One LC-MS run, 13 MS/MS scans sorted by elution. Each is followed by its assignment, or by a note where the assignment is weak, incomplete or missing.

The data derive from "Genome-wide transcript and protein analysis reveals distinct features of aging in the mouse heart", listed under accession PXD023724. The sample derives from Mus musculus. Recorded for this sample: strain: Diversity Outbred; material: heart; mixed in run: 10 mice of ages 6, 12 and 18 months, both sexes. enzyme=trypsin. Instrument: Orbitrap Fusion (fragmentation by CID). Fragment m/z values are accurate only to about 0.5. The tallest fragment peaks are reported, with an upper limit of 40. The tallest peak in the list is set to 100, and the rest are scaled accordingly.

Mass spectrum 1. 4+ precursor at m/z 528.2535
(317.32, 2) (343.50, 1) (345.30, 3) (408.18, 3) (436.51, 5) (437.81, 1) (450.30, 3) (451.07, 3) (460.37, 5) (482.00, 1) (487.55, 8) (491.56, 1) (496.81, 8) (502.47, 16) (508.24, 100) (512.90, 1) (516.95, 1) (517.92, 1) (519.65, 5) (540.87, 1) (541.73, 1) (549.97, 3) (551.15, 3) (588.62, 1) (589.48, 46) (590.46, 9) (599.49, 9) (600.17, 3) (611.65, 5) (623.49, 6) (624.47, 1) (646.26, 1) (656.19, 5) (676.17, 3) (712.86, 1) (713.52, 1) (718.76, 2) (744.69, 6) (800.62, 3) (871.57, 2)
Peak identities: {"y3": 345.30, "y4": 460.37, "y5": 623.49, "y9²⁺": 549.97, "y10²⁺": 599.49, "y11²⁺": 656.19, "y13³⁺": 508.24, "b3": 589.48, "b5": 800.62, "b10²⁺": 676.17, "b11²⁺": 744.69, "b3 isotope": 590.46, "y5 isotope": 624.47}
Peptide matches:
- (+229.16)-IMDPNIVGNEHYDVAR plus a calcium ion in place of two protons (+37.947 Da), site not determined (90%)

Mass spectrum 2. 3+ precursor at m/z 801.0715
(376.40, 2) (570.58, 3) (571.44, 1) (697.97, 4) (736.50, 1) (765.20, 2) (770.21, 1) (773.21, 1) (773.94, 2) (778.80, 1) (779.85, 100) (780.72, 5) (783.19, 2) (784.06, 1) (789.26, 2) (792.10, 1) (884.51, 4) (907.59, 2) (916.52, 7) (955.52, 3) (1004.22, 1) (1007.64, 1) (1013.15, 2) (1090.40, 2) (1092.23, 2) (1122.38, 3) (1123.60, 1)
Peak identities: {"y3": 570.58, "y10²⁺": 697.97, "y15²⁺": 955.52, "b14²⁺": 916.52, "y3 isotope": 571.44}
Peptide matches:
- (+229.16)-M(+15.99)DEVTADSVTLSWEPPK(+229.16), carrying a sodium ion in place of a proton (+21.982 Da) at an undetermined site (40%)

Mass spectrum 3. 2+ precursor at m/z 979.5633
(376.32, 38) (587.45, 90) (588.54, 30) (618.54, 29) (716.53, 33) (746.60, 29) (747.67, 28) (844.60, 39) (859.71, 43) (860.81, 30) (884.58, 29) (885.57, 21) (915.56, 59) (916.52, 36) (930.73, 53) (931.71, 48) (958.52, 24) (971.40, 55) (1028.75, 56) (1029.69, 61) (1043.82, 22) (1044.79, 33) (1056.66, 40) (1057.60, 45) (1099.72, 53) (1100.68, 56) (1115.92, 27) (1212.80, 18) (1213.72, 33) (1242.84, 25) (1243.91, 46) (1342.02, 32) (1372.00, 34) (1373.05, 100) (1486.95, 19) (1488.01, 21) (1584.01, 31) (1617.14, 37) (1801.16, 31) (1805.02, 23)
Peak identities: {"y1": 376.32, "y3": 618.54, "y4": 746.60, "y5": 859.71, "y6": 930.73, "y7": 1043.82, "y9": 1242.84, "y10": 1372.00, "y11": 1486.95, "b3": 587.45, "b4": 716.53, "b5": 844.60, "b6": 915.56, "b7": 1028.75, "b8": 1099.72, "b9": 1212.80, "b3 isotope": 588.54, "y5 isotope": 860.81, "b6 isotope": 916.52, "y11 isotope": 1488.01}
Peptide matches:
- (+229.16)-IEDEQALALQLQ(+0.98)K(+229.16) (70%)
- (+229.16)-IEDEQALALQ(+0.98)LQK(+229.16) (25%)
Too few site-determining ions to place the modification firmly.

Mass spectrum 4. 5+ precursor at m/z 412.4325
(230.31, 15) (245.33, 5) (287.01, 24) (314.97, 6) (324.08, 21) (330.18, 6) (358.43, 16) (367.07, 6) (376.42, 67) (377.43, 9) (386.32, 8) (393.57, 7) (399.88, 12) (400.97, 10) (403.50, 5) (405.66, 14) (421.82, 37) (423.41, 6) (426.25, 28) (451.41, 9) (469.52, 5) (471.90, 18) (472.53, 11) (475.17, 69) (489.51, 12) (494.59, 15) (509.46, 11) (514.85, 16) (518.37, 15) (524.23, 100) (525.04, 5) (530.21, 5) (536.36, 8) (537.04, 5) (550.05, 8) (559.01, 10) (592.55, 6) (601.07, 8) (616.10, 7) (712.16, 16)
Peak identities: {"y1": 376.42, "y2": 489.51, "y2²⁺": 245.33, "y6²⁺": 494.59, "y7²⁺": 559.01, "y8²⁺": 616.10, "b1": 386.32, "b6²⁺": 471.90, "b7²⁺": 536.36, "b10²⁺": 712.16, "b4²⁺ or a1": 358.43, "y1 isotope": 377.43}
Peptide matches:
- (+229.16)-RIESLNEEIAFLK(+229.16), carrying a calcium ion in place of two protons (+37.947 Da) at an undetermined site (90%)

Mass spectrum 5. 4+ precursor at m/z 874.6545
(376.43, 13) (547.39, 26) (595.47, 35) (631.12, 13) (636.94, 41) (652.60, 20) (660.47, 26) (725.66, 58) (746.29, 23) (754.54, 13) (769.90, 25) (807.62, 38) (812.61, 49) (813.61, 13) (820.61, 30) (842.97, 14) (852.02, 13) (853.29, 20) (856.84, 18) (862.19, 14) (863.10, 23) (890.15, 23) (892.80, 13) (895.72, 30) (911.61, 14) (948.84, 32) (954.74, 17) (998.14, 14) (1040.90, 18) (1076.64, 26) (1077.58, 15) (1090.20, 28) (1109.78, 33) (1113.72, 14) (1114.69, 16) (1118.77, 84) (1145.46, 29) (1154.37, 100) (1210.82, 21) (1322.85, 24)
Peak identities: {"y1": 376.43, "y3": 652.60, "y4": 812.61, "y5": 911.61, "y10": 1322.85, "y15²⁺": 954.74, "y18²⁺": 1090.20, "y19²⁺": 1118.77, "y20²⁺": 1154.37, "y21²⁺": 1210.82, "b3": 547.39, "b4": 660.47, "b5": 820.61, "b7": 948.84, "b8": 1076.64, "b9²⁺": 595.47, "y19-H2O²⁺": 1109.78, "y4 isotope": 813.61, "b8 isotope": 1077.58}
Peptide matches:
- (+229.16)-STELC(+57.02)AGQLAGGVDSC(+57.02)QGDSGGPLVC(+57.02)FEK(+229.16) plus a calcium ion in place of two protons (+37.947 Da), site not determined (90%)

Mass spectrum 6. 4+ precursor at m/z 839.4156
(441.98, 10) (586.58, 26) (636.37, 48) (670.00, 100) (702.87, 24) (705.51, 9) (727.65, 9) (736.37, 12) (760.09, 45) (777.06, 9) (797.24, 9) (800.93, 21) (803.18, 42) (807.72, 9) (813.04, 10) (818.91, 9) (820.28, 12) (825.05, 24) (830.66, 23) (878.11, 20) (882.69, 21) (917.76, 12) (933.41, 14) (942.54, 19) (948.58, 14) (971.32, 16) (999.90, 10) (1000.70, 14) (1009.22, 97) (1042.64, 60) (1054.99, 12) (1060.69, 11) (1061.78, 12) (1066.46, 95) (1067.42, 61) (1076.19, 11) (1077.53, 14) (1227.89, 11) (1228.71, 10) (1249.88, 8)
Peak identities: {"y3": 586.58, "y6": 882.69, "y6²⁺": 441.98, "y9²⁺": 670.00, "y10²⁺": 727.65, "y11²⁺": 777.06, "y13²⁺": 878.11, "y16²⁺": 1042.64, "y18³⁺": 760.09, "y19³⁺": 803.18, "y23³⁺": 971.32, "b4": 705.51, "b6": 948.58, "b7": 1077.53, "b9²⁺": 636.37, "b12²⁺": 800.93, "b7-NH3": 1060.69, "y14²⁺ or b15-H2O²⁺": 942.54, "b16²⁺ or y24³⁺": 1009.22}
Peptide matches:
- (+229.16)-TLNFNEEGDAEEAMVDNWRPAQPLK(+229.16) and a sodium ion in place of a proton (+21.982 Da), position not fixed by the fragments (90%)

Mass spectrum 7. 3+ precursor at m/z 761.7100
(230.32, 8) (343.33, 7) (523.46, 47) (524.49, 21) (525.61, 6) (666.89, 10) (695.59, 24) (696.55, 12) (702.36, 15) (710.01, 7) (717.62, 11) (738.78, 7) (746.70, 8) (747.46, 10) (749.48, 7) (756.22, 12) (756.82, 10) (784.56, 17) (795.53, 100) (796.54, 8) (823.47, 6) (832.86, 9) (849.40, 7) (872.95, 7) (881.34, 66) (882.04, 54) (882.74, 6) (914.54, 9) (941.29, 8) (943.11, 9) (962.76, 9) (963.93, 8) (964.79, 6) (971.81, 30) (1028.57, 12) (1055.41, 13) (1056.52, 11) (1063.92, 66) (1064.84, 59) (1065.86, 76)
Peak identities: no ion series assigned
Peptide matches: unassigned

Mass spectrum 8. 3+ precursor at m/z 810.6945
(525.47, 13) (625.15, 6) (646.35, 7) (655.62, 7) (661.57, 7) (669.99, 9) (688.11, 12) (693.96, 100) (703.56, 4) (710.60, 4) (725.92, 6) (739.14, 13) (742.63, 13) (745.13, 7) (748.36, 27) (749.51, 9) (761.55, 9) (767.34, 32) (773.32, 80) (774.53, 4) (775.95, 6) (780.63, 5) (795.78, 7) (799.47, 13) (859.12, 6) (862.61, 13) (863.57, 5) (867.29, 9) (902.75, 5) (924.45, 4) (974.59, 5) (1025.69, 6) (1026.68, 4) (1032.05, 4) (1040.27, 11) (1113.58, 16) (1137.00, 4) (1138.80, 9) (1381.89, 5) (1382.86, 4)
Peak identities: {"b5": 862.61, "b6": 1025.69, "b7": 1138.80, "b9": 1381.89, "b12²⁺": 867.29, "b13²⁺": 902.75, "b15²⁺": 1040.27, "b10-H2O²⁺": 725.92, "b5 isotope": 863.57, "b6 isotope": 1026.68, "b9 isotope": 1382.86}
Peptide matches:
- (+229.16)-EYLNLYLQDSPEAC(+57.02)DYGL with a calcium ion in place of two protons (+37.947 Da) (unlocalised) (40%)

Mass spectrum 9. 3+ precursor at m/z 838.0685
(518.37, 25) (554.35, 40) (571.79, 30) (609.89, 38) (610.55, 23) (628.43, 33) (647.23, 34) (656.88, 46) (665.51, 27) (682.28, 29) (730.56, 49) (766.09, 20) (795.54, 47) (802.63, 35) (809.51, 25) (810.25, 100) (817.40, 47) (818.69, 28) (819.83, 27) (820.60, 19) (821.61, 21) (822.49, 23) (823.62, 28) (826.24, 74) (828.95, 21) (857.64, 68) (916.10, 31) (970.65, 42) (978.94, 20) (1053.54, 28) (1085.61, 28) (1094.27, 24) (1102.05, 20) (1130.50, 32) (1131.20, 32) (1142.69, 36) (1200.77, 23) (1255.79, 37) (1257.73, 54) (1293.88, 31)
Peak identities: {"y4": 554.35, "y5": 682.28, "y6": 795.54, "y8": 1053.54, "y9": 1200.77, "y10": 1257.73, "b2": 518.37, "b5": 857.64, "b6": 970.65, "b7": 1085.61, "b8": 1142.69, "b9": 1255.79, "b9²⁺": 628.43, "b10²⁺": 656.88, "b11²⁺": 730.56, "b14²⁺": 916.10, "b17²⁺": 1094.27, "y5-NH3": 665.51}
Peptide matches:
- (+229.16)-C(+57.02)QPLELDGLGFEELQDLC(+47.98)R (85%)
Mods: a TMT 6/10/11-plex tag on the N-terminus, carbamidomethylation on C1 and trioxidation on C18
Theoretical neutral mass: 2511.1824 Da
Backbone bonds with an ion: 12 of 18
Order not fixed by the main ion series: C1-Q2, P3-E5, D16-L17, C18-R19

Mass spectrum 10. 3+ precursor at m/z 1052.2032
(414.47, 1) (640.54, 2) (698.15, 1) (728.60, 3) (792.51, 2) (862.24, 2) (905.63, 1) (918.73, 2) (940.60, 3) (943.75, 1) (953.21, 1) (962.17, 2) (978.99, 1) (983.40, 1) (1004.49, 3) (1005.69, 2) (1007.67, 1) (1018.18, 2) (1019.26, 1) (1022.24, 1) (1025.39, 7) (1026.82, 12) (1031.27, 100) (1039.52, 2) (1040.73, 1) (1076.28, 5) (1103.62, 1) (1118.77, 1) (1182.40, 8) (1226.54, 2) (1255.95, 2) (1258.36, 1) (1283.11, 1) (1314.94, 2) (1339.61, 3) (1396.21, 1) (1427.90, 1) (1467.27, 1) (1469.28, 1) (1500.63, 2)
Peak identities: {"y9": 1004.49, "b14²⁺": 862.24, "b17²⁺": 1026.82, "b18²⁺": 1076.28, "b20²⁺": 1182.40, "y9 isotope": 1005.69}
Peptide matches:
- (+229.16)-ALLLSQSLAEGC(+57.02)VESLEVPDVAVSNM(+15.99)R, carrying a sodium ion in place of a proton (+21.982 Da) at an undetermined site (40%)

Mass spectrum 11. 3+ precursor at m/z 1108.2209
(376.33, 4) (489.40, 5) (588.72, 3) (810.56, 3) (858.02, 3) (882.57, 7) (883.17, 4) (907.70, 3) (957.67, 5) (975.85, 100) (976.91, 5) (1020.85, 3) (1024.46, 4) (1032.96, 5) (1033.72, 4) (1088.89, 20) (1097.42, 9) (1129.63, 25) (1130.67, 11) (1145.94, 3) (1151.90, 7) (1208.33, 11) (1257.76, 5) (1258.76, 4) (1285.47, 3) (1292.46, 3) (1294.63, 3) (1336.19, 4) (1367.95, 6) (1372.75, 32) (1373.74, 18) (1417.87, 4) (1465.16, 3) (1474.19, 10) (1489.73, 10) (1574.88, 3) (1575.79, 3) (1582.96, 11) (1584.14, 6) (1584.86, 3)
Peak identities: {"y1": 376.33, "y6": 907.70, "y7": 1020.85, "y13²⁺": 882.57, "y15²⁺": 975.85, "y17²⁺": 1097.42, "y21²⁺": 1292.46, "b6": 810.56, "b7": 957.67, "b9": 1129.63, "b10": 1257.76, "b11": 1372.75, "b14²⁺": 858.02, "b19²⁺": 1151.90, "b20²⁺": 1208.33, "b23²⁺": 1367.95, "b25²⁺": 1474.19, "y18-H2O²⁺": 1145.94, "b9 isotope": 1130.67, "b11 isotope": 1373.74}
Peptide matches:
- (+229.16)-DGSYSAFGDQN(+0.98)GEREGNTWLTAFVLK(+229.16) as its M+1 isotope (90%)
Mods: a TMT 6/10/11-plex tag on the N-terminus, deamidation on N11 and a TMT 6/10/11-plex tag on K26
Theoretical neutral mass: 3320.6355 Da
Backbone bonds with an ion: 12 of 25
Order not fixed by the main ion series: D1-S5, G8-D9, G12-E13, E15-W19, T21-F23, V24-L25

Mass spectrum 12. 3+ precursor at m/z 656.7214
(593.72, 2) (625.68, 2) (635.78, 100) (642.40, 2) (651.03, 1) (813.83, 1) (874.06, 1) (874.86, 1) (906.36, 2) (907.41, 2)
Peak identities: no ion series assigned
Peptide matches: unknown

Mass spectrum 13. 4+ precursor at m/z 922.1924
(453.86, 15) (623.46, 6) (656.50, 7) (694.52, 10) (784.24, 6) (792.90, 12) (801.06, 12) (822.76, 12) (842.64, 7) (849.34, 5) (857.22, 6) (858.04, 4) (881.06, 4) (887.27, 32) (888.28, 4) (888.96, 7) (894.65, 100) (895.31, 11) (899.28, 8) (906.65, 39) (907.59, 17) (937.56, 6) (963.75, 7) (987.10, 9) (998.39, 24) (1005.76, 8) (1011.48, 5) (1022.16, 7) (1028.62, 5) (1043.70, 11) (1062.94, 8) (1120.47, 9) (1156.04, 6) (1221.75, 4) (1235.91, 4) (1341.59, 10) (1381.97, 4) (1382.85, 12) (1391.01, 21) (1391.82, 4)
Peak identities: {"y3": 623.46, "y4": 694.52, "y6": 906.65, "y6²⁺": 453.86, "y7": 1005.76, "y9": 1221.75, "y12²⁺": 801.06, "y15²⁺": 963.75, "y19²⁺": 1156.04, "y20²⁺": 1235.91, "b4": 656.50, "b5": 842.64, "b7": 1028.62, "b14²⁺": 881.06, "b15²⁺": 937.56, "b16²⁺": 987.10, "b17²⁺": 1043.70, "b22²⁺": 1341.59, "b23²⁺": 1391.01, "b23-H2O²⁺": 1381.97, "y18²⁺ or y8": 1120.47, "y6 isotope": 907.59}
Peptide matches:
- (+229.16)-AQNLWGESTC(+57.02)AAELLVLPEDTDVPDASC(+57.02)K(+229.16) plus a calcium ion in place of two protons (+37.947 Da), site not determined (90%)